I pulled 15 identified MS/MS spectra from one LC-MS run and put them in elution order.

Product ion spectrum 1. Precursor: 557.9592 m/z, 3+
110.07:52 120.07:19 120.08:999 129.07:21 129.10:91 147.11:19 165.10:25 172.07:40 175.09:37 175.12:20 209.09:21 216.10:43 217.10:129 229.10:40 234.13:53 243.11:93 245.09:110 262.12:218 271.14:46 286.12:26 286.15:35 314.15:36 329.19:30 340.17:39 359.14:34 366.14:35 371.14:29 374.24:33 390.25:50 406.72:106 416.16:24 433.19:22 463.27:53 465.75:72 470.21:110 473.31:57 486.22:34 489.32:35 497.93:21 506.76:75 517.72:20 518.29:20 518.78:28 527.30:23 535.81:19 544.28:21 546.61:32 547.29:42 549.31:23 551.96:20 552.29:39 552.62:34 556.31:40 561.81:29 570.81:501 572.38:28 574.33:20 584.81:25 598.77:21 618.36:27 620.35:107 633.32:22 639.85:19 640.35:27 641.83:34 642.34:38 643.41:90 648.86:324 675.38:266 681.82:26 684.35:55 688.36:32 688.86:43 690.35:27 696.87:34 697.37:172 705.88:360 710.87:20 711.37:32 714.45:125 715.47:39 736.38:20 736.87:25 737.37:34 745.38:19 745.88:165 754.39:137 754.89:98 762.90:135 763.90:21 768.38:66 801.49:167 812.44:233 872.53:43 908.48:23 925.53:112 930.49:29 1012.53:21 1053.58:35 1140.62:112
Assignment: FNNGVSQLHGEVSRK
Probability correct: 0.99
Could also be: none in contention
Peak labels: y1 = 147.11, y3 = 390.25, y4 = 489.32, y5 = 618.36, y6 = 675.38, y7 = 812.44, y7 2+ = 406.72, y8 = 925.53, y8 2+ = 463.27, y9 = 1053.58, y9 2+ = 527.30, y10 = 1140.62, y10 2+ = 570.81, y11 2+ = 620.35, y12 2+ = 648.86, y13 2+ = 705.88, y14 2+ = 762.90, b2 = 262.12, b4 = 433.19, y1-H2O = 129.10, y9-H2O 2+ = 518.29, y9-NH3 2+ = 518.78, y10-H2O 2+ = 561.81, y12-H2O 2+ = 639.85, y12-NH3 2+ = 640.35, y13-H2O 2+ = 696.87, y13-NH3 2+ = 697.37, y14-NH3 2+ = 754.39, b2-NH3 = 245.09, b3-NH3 = 359.14, b4-NH3 = 416.16, a2 = 234.13, parent-H2O 3+ = 551.96, int(NG) = 172.07, int(SQ) = 216.10, int(NN) = 229.10, int(NGV) = 271.14, int(NNG) = 286.12, int(SQL) = 329.19, imm H = 110.07, imm F = 120.08, parent-H2O 3+ M+1 = 552.29
Another precursor seems to contribute: AGNASAAVVQVK, charge 2, m/z 557.82; its peaks: b2 = 129.07, b3 = 243.11, b4 = 314.15, y3 = 374.24, y4 = 473.31, y5 = 572.38, y6 = 643.41, y7 = 714.45, y8 = 801.49, y9 = 872.53

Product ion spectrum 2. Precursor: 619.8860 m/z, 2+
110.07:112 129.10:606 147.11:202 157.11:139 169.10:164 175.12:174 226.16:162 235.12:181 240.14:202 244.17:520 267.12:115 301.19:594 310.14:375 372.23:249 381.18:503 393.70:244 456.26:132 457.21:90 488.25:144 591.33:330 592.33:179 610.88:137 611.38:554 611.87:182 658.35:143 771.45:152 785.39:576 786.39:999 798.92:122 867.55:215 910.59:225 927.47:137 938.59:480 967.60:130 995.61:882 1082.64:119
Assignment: RIVVIGGTAAGPK
Probability correct: 0.99
Could also be: none in contention
Peak labels: y1 = 147.11, y2 = 244.17, y3 = 301.19, y4 = 372.23, y8 = 658.35, y9 = 771.45, y12 = 1082.64, b9 = 867.55, b10 = 938.59, b11 = 995.61, y1-H2O = 129.10, y2-H2O = 226.16, a10 = 910.59, parent-H2O 2+ = 610.88, parent-NH3 2+ = 611.38

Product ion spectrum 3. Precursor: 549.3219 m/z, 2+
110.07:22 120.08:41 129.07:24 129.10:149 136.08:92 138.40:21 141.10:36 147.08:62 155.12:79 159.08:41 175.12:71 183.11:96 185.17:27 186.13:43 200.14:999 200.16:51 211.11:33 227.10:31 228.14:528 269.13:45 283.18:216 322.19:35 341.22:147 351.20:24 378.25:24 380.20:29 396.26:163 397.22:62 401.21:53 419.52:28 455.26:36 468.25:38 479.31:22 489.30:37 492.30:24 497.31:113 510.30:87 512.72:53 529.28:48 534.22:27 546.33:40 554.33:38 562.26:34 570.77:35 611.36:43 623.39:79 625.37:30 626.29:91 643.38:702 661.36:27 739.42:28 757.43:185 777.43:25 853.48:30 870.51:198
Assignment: NILNPGKITGA
Probability correct: 0.99
Could also be: none in contention
Peak labels: y2 = 147.08, y5 = 489.30, y6 = 546.33, y7 = 643.38, y7 2+ = 322.19, y8 = 757.43, y9 = 870.51, y10 2+ = 492.30, b2 = 228.14, b3 = 341.22, b4 = 455.26, y2-H2O = 129.07, y7-H2O = 625.37, y8-H2O = 739.42, y9-NH3 = 853.48, b2-NH3 = 211.11, a2 = 200.14, int(TG) = 159.08, int(GK) = 186.13, int(PGK) = 283.18, int(PGKI) = 396.26, int(NPGK) = 397.22, int(PGKIT) = 497.31, int(PGKITG) = 554.33

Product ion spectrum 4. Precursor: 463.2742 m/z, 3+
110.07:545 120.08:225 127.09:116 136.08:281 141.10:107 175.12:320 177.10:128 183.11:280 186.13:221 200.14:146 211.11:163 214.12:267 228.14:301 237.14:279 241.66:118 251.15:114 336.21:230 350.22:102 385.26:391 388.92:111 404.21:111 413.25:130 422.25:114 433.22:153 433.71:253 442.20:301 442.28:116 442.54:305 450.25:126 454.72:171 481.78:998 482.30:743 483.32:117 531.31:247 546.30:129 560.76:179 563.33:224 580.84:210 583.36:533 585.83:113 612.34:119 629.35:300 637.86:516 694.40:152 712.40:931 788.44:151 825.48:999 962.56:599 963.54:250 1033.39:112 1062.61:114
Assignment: LNVVHIETPPLR
Probability correct: 0.99
Could also be: none in contention
Peak labels: y1 = 175.12, y3 = 385.26, y4 2+ = 241.66, y5 = 583.36, y6 = 712.40, y7 = 825.48, y7 2+ = 413.25, y8 = 962.56, y8 2+ = 481.78, y9 2+ = 531.31, y10 2+ = 580.84, y11 2+ = 637.86, b2 = 228.14, b5 = 563.33, y6-H2O = 694.40, y11-NH3 2+ = 629.35, b2-NH3 = 211.11, b5-NH3 = 546.30, b7-NH3 = 788.44, a2 = 200.14, int(NV-CO) = 186.13, int(NV) = 214.12, int(VH) = 237.14, int(HI) = 251.15, int(VVH) = 336.21, int(VHI) = 350.22, int(NVVH) = 450.25, imm H = 110.07

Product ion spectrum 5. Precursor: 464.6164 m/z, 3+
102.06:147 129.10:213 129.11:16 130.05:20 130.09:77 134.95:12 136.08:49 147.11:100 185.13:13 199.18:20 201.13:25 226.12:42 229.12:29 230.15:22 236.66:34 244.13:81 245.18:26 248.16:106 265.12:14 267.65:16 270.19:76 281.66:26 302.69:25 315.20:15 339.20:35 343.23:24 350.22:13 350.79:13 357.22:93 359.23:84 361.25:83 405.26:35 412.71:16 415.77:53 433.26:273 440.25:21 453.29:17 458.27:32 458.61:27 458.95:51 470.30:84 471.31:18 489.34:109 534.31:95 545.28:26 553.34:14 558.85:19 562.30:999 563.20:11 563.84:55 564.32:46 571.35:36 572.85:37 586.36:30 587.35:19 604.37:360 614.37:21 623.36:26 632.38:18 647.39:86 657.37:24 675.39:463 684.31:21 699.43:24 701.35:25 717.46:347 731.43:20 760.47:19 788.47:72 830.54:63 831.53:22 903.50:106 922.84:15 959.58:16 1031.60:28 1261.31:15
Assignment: RLYEILDKITK
Probability correct: 0.99
Could also be: none in contention
Peak labels: y1 = 147.11, y2 = 248.16, y3 = 361.25, y4 = 489.34, y4 2+ = 245.18, y5 = 604.37, y5 2+ = 302.69, y6 = 717.46, y6 2+ = 359.23, y7 = 830.54, y7 2+ = 415.77, y8 = 959.58, b2 = 270.19, b3 = 433.26, b4 = 562.30, b4 2+ = 281.66, b5 = 675.39, b6 = 788.47, b7 = 903.50, b8 = 1031.60, b9 2+ = 572.85, b10 2+ = 623.36, y1-H2O = 129.10, y1-NH3 = 130.09, y2-H2O = 230.15, y3-H2O = 343.23, y4-NH3 2+ = 236.66, y5-H2O = 586.36, y5-NH3 = 587.35, y6-H2O 2+ = 350.22, b4-NH3 = 545.28, b5-H2O = 657.37, b9-H2O 2+ = 563.84, b9-NH3 2+ = 564.32, b10-H2O 2+ = 614.37, a1 = 129.11, a3 = 405.26, a4 = 534.31, a5 = 647.39, a6 = 760.47, parent-H2O 3+ = 458.61, parent-NH3 3+ = 458.95, int(LD-CO) = 201.13, int(LD) = 229.12, int(DK) = 244.13, int(LDK) = 357.22, int(DKIT) = 458.27, int(ILDK) = 470.30, imm E = 102.06, imm Y = 136.08

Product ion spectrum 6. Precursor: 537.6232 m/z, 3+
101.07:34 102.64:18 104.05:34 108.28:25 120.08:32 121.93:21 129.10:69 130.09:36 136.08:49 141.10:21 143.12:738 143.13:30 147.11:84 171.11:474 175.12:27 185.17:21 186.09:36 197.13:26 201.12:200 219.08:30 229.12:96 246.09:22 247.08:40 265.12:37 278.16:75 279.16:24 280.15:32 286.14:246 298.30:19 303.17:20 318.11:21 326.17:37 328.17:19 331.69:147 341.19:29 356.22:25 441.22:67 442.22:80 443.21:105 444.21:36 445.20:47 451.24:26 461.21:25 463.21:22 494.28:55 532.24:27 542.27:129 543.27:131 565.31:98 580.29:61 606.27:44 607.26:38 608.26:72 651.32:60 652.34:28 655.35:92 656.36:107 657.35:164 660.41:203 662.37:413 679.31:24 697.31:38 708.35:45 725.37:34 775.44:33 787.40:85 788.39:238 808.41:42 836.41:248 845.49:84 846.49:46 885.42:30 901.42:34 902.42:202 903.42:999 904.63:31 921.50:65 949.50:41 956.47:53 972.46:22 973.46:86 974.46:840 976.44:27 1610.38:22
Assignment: RFFEAGQLPAYVGR
Probability correct: 0.99
Could also be: none in contention
Peak labels: y1 = 175.12, y4 = 494.28, y5 = 565.31, y6 = 662.37, y6 2+ = 331.69, y7 = 775.44, b3 = 451.24, b4 = 580.29, b5 = 651.32, b5 2+ = 326.17, b6 = 708.35, b7 = 836.41, b8 = 949.50, a7 = 808.41, a8 = 921.50, imm Q = 101.07, imm F = 120.08, imm Y = 136.08
Another precursor seems to contribute: VADMLTYMK, charge 2, m/z 536.27; its peaks: y1 = 147.11, b2 = 171.11, y2 = 278.16, b3 = 286.14, y3 = 441.22, y4 = 542.27, y5 = 655.35, y7 = 901.42, y8 = 972.46

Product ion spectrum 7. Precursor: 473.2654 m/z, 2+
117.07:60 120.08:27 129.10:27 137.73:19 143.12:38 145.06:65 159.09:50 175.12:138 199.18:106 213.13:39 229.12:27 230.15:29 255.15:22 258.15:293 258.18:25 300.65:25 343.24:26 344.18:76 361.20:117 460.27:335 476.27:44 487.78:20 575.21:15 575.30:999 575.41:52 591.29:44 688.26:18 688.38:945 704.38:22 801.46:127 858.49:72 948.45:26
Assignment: SGLIDVWR
Probability correct: 0.99
Could also be: none in contention
Peak labels: y1 = 175.12, y2 = 361.20, y3 = 460.27, y4 = 575.30, y5 = 688.38, y6 = 801.46, y7 = 858.49, b2 = 145.06, b3 = 258.15, y2-NH3 = 344.18, a2 = 117.07, a3 = 230.15, int(ID) = 229.12, imm W = 159.09

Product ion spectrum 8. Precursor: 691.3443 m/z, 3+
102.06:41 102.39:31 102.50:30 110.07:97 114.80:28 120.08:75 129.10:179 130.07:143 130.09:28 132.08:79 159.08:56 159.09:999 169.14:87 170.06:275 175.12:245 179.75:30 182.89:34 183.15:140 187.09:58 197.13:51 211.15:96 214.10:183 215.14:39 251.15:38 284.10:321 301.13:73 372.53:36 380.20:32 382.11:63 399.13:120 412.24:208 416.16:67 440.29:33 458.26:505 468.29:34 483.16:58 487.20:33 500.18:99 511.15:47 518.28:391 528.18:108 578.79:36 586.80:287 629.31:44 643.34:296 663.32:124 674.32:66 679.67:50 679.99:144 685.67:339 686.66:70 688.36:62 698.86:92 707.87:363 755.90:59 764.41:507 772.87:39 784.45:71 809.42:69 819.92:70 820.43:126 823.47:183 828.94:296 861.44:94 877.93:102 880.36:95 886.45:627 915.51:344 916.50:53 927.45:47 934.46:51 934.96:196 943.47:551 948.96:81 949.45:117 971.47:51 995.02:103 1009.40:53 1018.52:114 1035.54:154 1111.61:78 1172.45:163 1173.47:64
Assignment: WNDELELHPDTIFMRR
Probability correct: 0.99
Could also be: none in contention
Peak labels: y1 = 175.12, y6 = 823.47, y6 2+ = 412.24, y8 = 1035.54, y8 2+ = 518.28, y9 2+ = 586.80, y10 2+ = 643.34, y11 2+ = 707.87, y12 2+ = 764.41, y13 2+ = 828.94, y14 2+ = 886.45, y15 2+ = 943.47, y15 3+ = 629.31, b2 = 301.13, b3 = 416.16, b15 2+ = 949.45, y8-NH3 = 1018.52, y11-H2O 2+ = 698.86, y12-NH3 2+ = 755.90, y13-H2O 2+ = 819.92, y13-NH3 2+ = 820.43, y14-NH3 2+ = 877.93, y15-H2O 2+ = 934.46, y15-NH3 2+ = 934.96, b2-NH3 = 284.10, b3-NH3 = 399.13, b4-NH3 = 528.18, parent-NH3 3+ = 685.67, int(TI-H2O) = 197.13, int(TI) = 215.14, int(LH) = 251.15, int(ELH) = 380.20, int(DELE) = 487.20, imm E = 102.06, imm H = 110.07, imm F = 120.08, imm W = 159.09

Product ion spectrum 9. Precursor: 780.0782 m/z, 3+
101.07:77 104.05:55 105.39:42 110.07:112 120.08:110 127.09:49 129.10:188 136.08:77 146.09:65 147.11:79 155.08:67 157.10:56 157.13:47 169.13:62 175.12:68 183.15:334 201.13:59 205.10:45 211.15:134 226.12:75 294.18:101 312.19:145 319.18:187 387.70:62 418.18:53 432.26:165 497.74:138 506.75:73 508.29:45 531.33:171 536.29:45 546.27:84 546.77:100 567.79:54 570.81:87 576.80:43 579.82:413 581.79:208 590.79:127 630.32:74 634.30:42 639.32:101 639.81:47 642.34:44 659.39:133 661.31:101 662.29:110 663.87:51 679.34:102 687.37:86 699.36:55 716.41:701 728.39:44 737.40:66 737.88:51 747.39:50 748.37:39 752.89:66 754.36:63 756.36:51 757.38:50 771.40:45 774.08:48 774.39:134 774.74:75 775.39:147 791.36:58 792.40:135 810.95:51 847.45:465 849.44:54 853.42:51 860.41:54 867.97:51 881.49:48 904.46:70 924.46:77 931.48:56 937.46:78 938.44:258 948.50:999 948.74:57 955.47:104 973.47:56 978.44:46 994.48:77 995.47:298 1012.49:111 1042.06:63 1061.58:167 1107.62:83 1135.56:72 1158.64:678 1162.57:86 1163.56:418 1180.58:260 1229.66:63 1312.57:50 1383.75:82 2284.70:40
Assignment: QQGLDHLYGPAPITMGQVIGSR
Probability correct: 0.99
Could also be: none in contention
Peak labels: y1 = 175.12, y3 = 319.18, y4 = 432.26, y5 = 531.33, y6 = 659.39, y7 = 716.41, y8 = 847.45, y9 = 948.50, y10 = 1061.58, y11 = 1158.64, y11 2+ = 579.82, y12 = 1229.66, y13 2+ = 663.87, y14 = 1383.75, b7 = 792.40, b8 = 955.47, b9 = 1012.49, b9 2+ = 506.75, b11 = 1180.58, b11 2+ = 590.79, b12 2+ = 639.32, b17 2+ = 904.46, y9-NH3 = 931.48, y11-H2O 2+ = 570.81, b6-H2O = 661.31, b6-NH3 = 662.29, b7-NH3 = 775.39, b7-H2O 2+ = 387.70, b8-H2O = 937.46, b8-NH3 = 938.44, b9-H2O = 994.48, b9-NH3 = 995.47, b9-H2O 2+ = 497.74, b10-H2O 2+ = 546.27, b11-H2O = 1162.57, b11-NH3 = 1163.56, b11-H2O 2+ = 581.79, b12-H2O 2+ = 630.32, b14-NH3 2+ = 737.88, a1 = 101.07, parent-H2O 3+ = 774.08, parent-NH3 3+ = 774.39, int(GP-CO) = 127.09, int(GP) = 155.08, int(PI-CO) = 183.15, int(PI) = 211.15, int(GPA) = 226.12, int(PIT-H2O) = 294.18, int(PIT) = 312.19, int(TMGQ) = 418.18, imm M = 104.05, imm H = 110.07, imm Y = 136.08, b10-H2O 2+ M+1 = 546.77

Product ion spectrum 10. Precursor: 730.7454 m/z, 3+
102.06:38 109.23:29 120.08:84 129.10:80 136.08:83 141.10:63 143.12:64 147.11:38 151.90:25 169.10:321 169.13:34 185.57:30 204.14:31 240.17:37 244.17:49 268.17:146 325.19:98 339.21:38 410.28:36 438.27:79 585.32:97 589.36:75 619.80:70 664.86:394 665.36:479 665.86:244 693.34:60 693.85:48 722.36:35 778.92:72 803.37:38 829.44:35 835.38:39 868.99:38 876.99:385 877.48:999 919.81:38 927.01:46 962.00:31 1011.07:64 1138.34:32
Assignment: GIPAVPVIDPNGVLMGEISRR
Probability correct: 0.90
Could also be: none in contention
Peak labels: y12 2+ = 664.86, y14 2+ = 778.92, y16 2+ = 876.99, b3 = 268.17, b4 = 339.21, b5 = 438.27, a2 = 143.12, a3 = 240.17, a5 = 410.28, imm E = 102.06, y12 2+ M+1 = 665.36

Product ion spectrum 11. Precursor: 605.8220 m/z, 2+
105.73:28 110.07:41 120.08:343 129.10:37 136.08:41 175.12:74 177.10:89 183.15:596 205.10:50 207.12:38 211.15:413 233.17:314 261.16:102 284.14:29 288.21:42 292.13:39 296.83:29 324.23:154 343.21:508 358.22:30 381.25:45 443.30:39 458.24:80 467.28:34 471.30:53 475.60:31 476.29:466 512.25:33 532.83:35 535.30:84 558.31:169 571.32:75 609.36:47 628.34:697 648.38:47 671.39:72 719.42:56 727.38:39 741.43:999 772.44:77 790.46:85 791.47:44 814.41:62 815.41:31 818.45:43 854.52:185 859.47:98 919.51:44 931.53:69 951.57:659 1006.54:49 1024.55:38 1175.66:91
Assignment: GFSFTIPAGWK
Probability correct: 0.90
Could also be: none in contention
Peak labels: y5 = 558.31, y6 = 671.39, y7 = 772.44, y8 = 919.51, y9 = 1006.54, b2 = 205.10, b3 = 292.13, y1-H2O = 129.10, a2 = 177.10, imm F = 120.08
Another precursor seems to contribute: FLPILGIDPAR, charge 2, m/z 606.36; its peaks: y1 = 175.12, b2 = 261.16, y3 = 343.21, b3 = 358.22, y4 = 458.24, b4 = 471.30, y5 = 571.32, y6 = 628.34, y7 = 741.43, y8 = 854.52, y9 = 951.57

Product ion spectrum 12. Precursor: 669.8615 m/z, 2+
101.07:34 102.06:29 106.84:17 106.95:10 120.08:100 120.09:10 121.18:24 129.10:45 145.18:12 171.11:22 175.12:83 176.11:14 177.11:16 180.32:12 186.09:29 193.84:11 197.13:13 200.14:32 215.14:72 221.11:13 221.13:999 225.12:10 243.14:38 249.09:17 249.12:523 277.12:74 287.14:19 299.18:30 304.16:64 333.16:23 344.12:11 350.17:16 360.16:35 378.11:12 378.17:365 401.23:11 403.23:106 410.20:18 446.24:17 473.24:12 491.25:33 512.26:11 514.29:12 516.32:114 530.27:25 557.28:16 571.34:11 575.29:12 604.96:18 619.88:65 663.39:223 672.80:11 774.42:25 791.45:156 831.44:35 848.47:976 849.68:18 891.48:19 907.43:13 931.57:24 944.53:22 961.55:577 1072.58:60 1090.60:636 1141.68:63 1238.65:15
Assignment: TFELGQFLVER
Probability correct: 0.99
Could also be: none in contention
Peak labels: y1 = 175.12, y2 = 304.16, y3 = 403.23, y4 = 516.32, y5 = 663.39, y6 = 791.45, y7 = 848.47, y8 = 961.55, y9 = 1090.60, b2 = 249.12, b3 = 378.17, b4 = 491.25, y2-NH3 = 287.14, y6-NH3 = 774.42, y7-NH3 = 831.44, y8-NH3 = 944.53, y9-H2O = 1072.58, b3-H2O = 360.16, b4-H2O = 473.24, b5-H2O = 530.27, a2 = 221.13, a3 = 350.17, int(LG) = 171.11, int(GQ) = 186.09, int(EL-CO) = 215.14, int(EL-H2O) = 225.12, int(EL) = 243.14, int(FE) = 277.12, int(LGQ) = 299.18, int(GQF) = 333.16, int(LGQF) = 446.24, imm Q = 101.07, imm E = 102.06, imm F = 120.08

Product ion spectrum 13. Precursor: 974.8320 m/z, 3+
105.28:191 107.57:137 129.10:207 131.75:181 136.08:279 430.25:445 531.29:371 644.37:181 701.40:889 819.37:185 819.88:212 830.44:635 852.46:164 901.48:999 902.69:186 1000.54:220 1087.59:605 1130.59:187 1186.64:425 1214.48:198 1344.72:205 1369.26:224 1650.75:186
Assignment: SKYAVTGLYFYDNDVVSVAEGLTPSAR
Probability correct: 0.90
Could also be: none in contention
Peak labels: y4 = 430.25, y5 = 531.29, y6 = 644.37, y7 = 701.40, y8 = 830.44, y9 = 901.48, y10 = 1000.54, y11 = 1087.59, y12 = 1186.64, b10 = 1130.59, b14 2+ = 819.37, imm Y = 136.08, b14 2+ M+1 = 819.88

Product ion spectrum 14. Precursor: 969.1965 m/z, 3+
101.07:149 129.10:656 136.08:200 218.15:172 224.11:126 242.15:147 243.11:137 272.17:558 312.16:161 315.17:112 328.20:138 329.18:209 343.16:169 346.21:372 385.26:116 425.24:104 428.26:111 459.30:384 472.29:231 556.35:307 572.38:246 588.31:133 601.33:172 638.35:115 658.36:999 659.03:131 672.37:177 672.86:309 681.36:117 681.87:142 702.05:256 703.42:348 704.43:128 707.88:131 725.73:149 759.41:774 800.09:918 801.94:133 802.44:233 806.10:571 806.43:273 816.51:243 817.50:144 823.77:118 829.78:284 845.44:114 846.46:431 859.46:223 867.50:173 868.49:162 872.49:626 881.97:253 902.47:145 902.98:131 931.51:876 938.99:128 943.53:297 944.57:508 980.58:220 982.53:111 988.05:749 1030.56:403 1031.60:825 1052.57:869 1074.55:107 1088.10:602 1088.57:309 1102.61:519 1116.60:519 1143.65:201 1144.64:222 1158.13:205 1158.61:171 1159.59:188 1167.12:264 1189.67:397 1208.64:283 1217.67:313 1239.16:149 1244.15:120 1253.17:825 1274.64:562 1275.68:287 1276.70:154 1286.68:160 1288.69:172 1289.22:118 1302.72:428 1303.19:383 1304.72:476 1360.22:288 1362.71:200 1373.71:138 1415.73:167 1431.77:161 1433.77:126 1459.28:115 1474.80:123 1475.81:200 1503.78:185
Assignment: IKDAKPDVLYMSLQNSASGALMLIQAK
Probability correct: 0.99
Could also be: none in contention
Peak labels: y2 = 218.15, y3 = 346.21, y4 = 459.30, y5 = 572.38, y6 = 703.42, y7 = 816.51, y9 = 944.57, y10 = 1031.60, y11 = 1102.61, y12 = 1189.67, y14 = 1431.77, y17 2+ = 881.97, b4 = 428.26, b5 = 556.35, b8 = 867.50, b9 = 980.58, b10 = 1143.65, b12 2+ = 681.36, b13 = 1474.80, b14 2+ = 801.94, b16 2+ = 902.47, y1-H2O = 129.10, y3-H2O = 328.20, y3-NH3 = 329.18, y13-NH3 = 1286.68, y14-NH3 2+ = 707.88, y22-NH3 2+ = 1167.12, b8-H2O 2+ = 425.24, b12-H2O 2+ = 672.37, b12-NH3 2+ = 672.86, b22-H2O 2+ = 1158.61, int(GAL) = 242.15, int(PDV) = 312.16, int(KDA) = 315.17, int(PDVLY) = 588.31, imm Q = 101.07, imm Y = 136.08, b14 2+ M+1 = 802.44, b10 M+1 = 1144.64, b13 M+1 = 1475.81

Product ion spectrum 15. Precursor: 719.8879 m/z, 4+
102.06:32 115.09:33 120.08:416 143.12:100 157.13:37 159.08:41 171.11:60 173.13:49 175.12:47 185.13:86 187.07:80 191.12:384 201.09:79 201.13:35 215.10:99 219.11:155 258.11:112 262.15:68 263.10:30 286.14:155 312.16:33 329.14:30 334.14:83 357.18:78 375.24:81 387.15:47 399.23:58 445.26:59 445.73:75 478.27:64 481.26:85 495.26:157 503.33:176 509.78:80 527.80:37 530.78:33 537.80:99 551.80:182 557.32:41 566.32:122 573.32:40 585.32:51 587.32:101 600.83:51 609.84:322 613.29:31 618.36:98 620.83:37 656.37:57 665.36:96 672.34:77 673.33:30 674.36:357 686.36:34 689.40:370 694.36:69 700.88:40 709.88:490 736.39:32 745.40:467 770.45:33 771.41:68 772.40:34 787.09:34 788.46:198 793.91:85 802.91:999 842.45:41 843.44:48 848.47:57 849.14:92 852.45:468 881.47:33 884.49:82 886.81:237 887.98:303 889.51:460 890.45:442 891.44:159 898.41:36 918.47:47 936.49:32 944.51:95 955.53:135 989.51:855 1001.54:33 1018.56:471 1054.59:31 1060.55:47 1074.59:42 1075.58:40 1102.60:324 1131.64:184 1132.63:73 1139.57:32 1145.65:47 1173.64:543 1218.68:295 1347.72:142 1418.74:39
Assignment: AFDALRTDVLAVDAAESLETVADKLSR
Probability correct: 0.99
Could also be: none in contention
Peak labels: y1 = 175.12, y2 = 262.15, y3 = 375.24, y4 = 503.33, y5 = 618.36, y6 = 689.40, y7 = 788.46, y8 = 889.51, y8 2+ = 445.26, y9 = 1018.56, y9 2+ = 509.78, y10 = 1131.64, y10 2+ = 566.32, y11 = 1218.68, y11 2+ = 609.84, y12 = 1347.72, y13 = 1418.74, y13 2+ = 709.88, y14 2+ = 745.40, y15 2+ = 802.91, y16 2+ = 852.45, y17 2+ = 887.98, y18 2+ = 944.51, y22 3+ = 787.09, y24 3+ = 848.47, y25 3+ = 886.81, b2 = 219.11, b3 = 334.14, b6 = 674.36, b8 = 890.45, b8 2+ = 445.73, b9 = 989.51, b9 2+ = 495.26, b10 = 1102.60, b10 2+ = 551.80, b11 = 1173.64, b11 2+ = 587.32, b13 2+ = 694.36, y7-H2O = 770.45, y9-NH3 = 1001.54, y10-H2O 2+ = 557.32, y11-H2O 2+ = 600.83, y12-H2O 2+ = 665.36, y13-H2O 2+ = 700.88, y14-H2O 2+ = 736.39, y15-H2O 2+ = 793.91, y16-H2O 2+ = 843.44, a2 = 191.12, a11 = 1145.65, int(AV-CO) = 143.12, int(AL-CO) = 157.13, int(DA-CO) = 159.08, int(AV) = 171.11, int(SL-CO) = 173.13, int(AL) = 185.13, int(DA) = 187.07, int(AE) = 201.09, int(SL) = 201.13, int(DV) = 215.10, int(DAA) = 258.11, int(FD) = 263.10, int(AVD) = 286.14, int(AVDA) = 357.18, int(DAAE) = 387.15, int(DVLA) = 399.23, imm E = 102.06, imm F = 120.08

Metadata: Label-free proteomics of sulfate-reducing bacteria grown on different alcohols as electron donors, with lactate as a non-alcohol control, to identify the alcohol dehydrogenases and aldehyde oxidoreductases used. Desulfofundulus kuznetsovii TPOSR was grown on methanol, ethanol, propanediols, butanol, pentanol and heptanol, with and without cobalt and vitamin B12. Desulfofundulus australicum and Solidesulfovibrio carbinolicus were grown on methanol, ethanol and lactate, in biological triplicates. Sample conditions: material: cells; genotype: wild type; treatment: electron donor: ethanol; dose: 20 mM; medium: sulfate basal medium with cobalt and vitamin B12; time: mid-exponential phase. Digestion of the proteins employed trypsin. Instrument used: Orbitrap Exploris 480. Fragmentation used: HCD.